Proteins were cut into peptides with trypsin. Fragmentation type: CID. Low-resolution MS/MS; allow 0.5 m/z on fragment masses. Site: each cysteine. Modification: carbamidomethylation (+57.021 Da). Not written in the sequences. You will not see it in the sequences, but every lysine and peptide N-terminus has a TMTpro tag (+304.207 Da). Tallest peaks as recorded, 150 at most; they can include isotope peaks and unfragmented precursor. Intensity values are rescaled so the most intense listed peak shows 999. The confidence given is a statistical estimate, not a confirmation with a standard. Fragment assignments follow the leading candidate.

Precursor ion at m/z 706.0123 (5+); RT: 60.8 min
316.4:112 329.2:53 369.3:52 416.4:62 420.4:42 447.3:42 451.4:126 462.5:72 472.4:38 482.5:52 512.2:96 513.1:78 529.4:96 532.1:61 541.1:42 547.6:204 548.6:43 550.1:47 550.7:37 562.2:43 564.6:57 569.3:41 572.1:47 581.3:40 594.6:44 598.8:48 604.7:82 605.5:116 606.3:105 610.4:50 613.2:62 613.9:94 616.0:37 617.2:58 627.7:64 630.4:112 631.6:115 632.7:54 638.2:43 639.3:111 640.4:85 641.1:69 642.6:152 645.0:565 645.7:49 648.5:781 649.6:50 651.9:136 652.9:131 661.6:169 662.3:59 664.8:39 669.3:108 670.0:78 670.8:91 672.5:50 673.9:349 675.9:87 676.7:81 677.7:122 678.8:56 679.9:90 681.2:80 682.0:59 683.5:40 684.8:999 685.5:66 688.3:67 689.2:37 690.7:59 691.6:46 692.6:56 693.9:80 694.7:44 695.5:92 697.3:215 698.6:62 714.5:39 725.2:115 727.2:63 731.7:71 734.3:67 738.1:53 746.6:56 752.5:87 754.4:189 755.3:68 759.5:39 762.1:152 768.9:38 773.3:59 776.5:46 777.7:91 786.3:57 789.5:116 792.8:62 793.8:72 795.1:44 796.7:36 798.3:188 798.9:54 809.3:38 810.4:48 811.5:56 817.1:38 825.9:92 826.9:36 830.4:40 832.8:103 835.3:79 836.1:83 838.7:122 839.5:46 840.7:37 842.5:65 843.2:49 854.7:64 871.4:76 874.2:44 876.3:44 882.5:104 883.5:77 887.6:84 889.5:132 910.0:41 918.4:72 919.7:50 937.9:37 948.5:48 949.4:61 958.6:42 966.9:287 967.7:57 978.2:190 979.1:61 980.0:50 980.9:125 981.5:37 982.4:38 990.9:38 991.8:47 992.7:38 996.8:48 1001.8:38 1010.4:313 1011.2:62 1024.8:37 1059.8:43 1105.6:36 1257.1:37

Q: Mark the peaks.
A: y14 2+ 966.9, y14 3+ 645.0, y15 2+ +S 1010.4, y15 3+ 673.9, b5 2+ 547.6, b7 2+ +SD 648.5, b9 2+ +LV 754.4, b10 2+ +S 798.3, y12 2+ or b12 2+ 882.5

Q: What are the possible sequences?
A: KGEVASDLVSPANQELHVEKPLPR (0.90)

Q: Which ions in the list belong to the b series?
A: b5, b7, b9 and b10.

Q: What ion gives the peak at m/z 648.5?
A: Assignment for m/z 648.5: b7 2+, i.e. the first 7 residues (KGEVASD), charge 2+.

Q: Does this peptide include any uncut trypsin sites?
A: Yes; the enzyme missed 1, after K1.